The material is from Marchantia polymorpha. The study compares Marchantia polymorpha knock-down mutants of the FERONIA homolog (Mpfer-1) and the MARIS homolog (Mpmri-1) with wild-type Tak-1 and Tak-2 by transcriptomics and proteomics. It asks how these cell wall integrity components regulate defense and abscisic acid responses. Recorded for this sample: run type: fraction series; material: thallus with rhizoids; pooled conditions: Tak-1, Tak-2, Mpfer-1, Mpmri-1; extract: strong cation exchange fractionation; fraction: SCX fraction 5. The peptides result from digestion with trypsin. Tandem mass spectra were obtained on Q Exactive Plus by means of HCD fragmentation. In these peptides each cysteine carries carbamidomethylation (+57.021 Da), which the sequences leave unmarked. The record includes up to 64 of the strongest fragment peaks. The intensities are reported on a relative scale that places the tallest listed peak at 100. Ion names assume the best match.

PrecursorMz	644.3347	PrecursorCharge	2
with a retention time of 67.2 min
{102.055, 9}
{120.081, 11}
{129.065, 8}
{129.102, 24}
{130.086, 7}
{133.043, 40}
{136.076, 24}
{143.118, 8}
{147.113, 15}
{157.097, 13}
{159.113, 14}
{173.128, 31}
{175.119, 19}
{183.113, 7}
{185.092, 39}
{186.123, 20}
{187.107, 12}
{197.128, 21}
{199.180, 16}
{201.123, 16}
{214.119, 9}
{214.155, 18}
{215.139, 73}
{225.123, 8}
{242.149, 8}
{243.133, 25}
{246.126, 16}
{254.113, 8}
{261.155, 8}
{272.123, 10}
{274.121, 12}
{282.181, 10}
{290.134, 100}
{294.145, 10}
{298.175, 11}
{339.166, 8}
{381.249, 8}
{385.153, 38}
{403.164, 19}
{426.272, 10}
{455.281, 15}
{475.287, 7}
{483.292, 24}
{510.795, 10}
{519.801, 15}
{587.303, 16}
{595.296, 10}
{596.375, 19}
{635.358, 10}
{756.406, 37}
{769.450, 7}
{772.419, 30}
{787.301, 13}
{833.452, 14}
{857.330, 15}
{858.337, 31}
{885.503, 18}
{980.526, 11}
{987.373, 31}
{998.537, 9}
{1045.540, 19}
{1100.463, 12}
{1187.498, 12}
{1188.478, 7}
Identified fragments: 290.134 (y3), 587.303 (y6), 772.419 (y8), 885.503 (y9), 1045.540 (y10), 243.133 (b2), 403.164 (b3), 998.537 (b9), 272.123 (y3-H2O), 225.123 (b2-H2O), 385.153 (b3-H2O), 980.526 (b9-H2O), 102.055 (a1), 215.139 (a2), 298.175 (int(PSL)), 426.272 (int(KPSL)), 133.043 (immonium C(cam))
Shortlist:
#1 EICLGKPSLPSS	0.90
PTMs: only the fixed ones; Monoisotopic mass: 1286.6540 Da; Share of listed intensity explained: 39%; Bond coverage: 5 of 11; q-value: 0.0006; Protein: SET domain-containing protein (MARPO_0082s0074, A0A2R6WK59); Species: Marchantia polymorpha; Precursor neutral mass: 1286.655 Da; Residues the ladder does not order: E1-I2, G5-K6, P7-L9, P10-S12